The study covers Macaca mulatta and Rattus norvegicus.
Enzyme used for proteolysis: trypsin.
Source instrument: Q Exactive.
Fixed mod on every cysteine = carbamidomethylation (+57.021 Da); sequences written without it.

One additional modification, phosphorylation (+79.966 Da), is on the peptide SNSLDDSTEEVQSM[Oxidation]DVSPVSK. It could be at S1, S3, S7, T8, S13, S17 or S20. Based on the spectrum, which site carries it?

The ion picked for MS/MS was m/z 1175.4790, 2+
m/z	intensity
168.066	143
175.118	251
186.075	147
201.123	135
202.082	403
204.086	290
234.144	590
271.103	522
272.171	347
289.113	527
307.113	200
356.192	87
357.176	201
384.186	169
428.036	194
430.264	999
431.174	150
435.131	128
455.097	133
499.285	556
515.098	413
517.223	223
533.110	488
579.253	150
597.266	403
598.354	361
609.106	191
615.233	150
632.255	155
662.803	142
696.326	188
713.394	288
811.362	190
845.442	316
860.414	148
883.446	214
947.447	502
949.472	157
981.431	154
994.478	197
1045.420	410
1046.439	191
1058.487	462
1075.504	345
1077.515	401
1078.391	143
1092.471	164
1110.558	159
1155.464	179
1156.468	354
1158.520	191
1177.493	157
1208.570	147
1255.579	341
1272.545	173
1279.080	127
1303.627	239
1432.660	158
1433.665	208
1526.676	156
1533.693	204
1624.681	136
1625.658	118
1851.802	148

y2+ at 234.144 and y4+ at 430.264 can be matched with the modification on S17, but not with it on S20. y5+ at 597.266, y6+ at 696.326 and y7+ at 811.362 can be explained by S17 but not by S13. Localization to S17 is in line with y5+ at 597.266, y7+ at 811.362 and y9+ at 1045.420; localization to T8 is not. The modification is on S17: SNSLDDSTEEVQSM[Oxidation]DVS[Phospho]PVSK.

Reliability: strong
Identified fragments: int SL (201.123) | b2+ (202.082) | y2+ (234.144) | b3-H2O+ (271.103) | b3+ (289.113) | int EVQ (357.176) | b4-H2O+ (384.186) | y4+ (430.264) | int SLDD (431.174) | y5-H3PO4+ (499.285) | b5+ (517.223) | y5-H2O+ (579.253) | y5+ (597.266) | y6-H3PO4+ (598.354) | b6-NH3+ (615.233) | b6+ (632.255) | y6+ (696.326) | y7-H3PO4+ (713.394) | y7+ (811.362) | y8-H3PO4+ (860.414) | y9-H3PO4+ (947.447) | y9-CH4SO+ (981.431) | y9+ (1045.420) | y10-H3PO4+ (1075.504) | y10-H2O+ (1155.464) | y10-NH3+ (1156.468) | b11+ (1177.493) | y11+ (1272.545) | y12-H3PO4+ (1303.627) | y13-H3PO4+ (1432.660) | y13-H3PO4+ isotope (1433.665) | y14-H3PO4+ (1533.693)